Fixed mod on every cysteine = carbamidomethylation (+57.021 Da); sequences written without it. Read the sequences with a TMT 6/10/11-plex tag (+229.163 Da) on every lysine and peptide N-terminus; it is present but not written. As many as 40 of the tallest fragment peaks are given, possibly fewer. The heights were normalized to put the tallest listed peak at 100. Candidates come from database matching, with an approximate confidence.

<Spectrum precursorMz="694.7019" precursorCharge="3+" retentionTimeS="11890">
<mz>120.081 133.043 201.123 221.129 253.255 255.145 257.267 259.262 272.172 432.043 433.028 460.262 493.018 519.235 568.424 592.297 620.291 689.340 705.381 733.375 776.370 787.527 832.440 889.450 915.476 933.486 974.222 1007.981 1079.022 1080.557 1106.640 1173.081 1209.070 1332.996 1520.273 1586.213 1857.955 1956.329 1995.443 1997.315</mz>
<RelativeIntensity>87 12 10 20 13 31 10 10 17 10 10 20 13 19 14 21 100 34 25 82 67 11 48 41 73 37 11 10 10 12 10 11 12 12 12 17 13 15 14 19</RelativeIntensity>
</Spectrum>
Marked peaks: 272.172 (y2), 519.235 (y4), 689.340 (y6), 776.370 (y7), 889.450 (y8), 460.262 (b2), 620.291 (b3), 733.375 (b4), 832.440 (b5), 933.486 (b6), 1080.557 (b7), 255.145 (y2-NH3), 915.476 (b6-H2O), 592.297 (a3), 705.381 (a4), 201.123 (internal VT), 120.081 (Imm-F), 133.043 (Imm-C(cam))
Potential peptides:
1. ETCLVTFLLSGISCPR (almost certain)
Modified residues: only the fixed ones | Chemical formula: C88[13C]4H153N22[15N]O27S2 | Monoisotopic mass: 2081.0852 Da | Error: -0.6 ppm | Backbone bonds with an ion: 11 of 15 | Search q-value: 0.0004 | Organism: Mytilus galloprovincialis | Measured neutral mass: 2081.084 Da

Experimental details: This sample is of Mytilus galloprovincialis origin. Recorded for this sample: material: oocytes; multiplexed conditions: seawater control, DMSO 1.5 M, ethylene glycol 1.5 M, each cryoprotectant with flash freezing or monitored slow freezing; fraction: 8. Protease for the digest: trypsin. Data acquired on LTQ Orbitrap Elite.